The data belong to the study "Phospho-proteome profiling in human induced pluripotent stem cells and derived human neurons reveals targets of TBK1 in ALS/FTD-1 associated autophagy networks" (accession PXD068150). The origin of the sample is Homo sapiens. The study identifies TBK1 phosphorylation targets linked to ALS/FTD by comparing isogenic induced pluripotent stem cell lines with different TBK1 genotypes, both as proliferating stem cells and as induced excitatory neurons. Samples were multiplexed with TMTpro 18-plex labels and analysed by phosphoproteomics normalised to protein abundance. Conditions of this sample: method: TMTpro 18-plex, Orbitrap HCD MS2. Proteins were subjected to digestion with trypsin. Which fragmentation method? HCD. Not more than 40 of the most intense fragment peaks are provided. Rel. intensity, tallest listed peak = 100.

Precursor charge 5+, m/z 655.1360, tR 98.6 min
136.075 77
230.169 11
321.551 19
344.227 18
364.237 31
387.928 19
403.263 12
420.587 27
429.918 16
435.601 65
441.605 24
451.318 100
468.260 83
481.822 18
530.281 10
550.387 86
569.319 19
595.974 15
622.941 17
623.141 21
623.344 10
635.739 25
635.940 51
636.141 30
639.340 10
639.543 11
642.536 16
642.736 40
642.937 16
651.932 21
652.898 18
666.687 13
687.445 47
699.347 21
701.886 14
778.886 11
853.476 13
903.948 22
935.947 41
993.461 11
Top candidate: [+304.2071]-RK[+304.2071]S[+79.9663]QVNGEAGSYEM[+15.9949]TNQHVK[+304.2071], 85% / something else, 15%
Modified residues: a TMTpro tag on the N-terminus, a TMTpro tag on K2, phosphorylation on S3, oxidation on M14 and a TMTpro tag on K20; Formula: C117[13C]21H227N34[15N]6O46PS; Bond coverage: 6 of 19; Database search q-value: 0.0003; Protein: CTD small phosphatase-like protein 2 (CTDSPL2, Q05D32); Protein positions: 102-121; Taxon: Homo sapiens; Neutral mass: 3270.644 Da; Residues the ladder does not order: R1-V5, G7-G10, S11-Q17
Ion assignments: [(136.075, "imm Y"), (344.227, "y3²⁺"), (429.918, "b5³⁺"), (451.318, "y1"), (481.822, "b3-H3PO4²⁺"), (550.387, "y2"), (687.445, "y3"), (778.886, "y10²⁺"), (903.948, "y14-CH4SO²⁺"), (935.947, "y14²⁺")]